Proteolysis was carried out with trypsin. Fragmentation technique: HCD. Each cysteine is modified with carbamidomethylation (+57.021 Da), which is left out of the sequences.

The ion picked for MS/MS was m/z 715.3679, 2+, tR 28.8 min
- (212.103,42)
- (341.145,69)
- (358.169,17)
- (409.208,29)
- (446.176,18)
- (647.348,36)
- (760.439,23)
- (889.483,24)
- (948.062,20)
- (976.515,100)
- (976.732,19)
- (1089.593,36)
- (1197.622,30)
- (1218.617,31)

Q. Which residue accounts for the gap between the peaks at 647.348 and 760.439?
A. Taking the difference yields 113.091, in agreement with leucine or isoleucine (L/I), residue mass 113.084.

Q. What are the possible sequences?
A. PNEISEISLANSR 99%

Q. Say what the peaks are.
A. 976.515 is y9; 341.145 is b3; 212.103 is b2; 647.348 is y6; 1089.593 is y10; 1218.617 is y11; 889.483 is y8; 760.439 is y7

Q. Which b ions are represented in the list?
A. b2 and b3.

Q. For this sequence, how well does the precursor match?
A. The theoretical m/z is 715.3677, which gives an error of +0.3 ppm.

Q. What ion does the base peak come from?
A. It is y9 at m/z 976.515: the last 9 residues (SEISLANSR), charge 1+.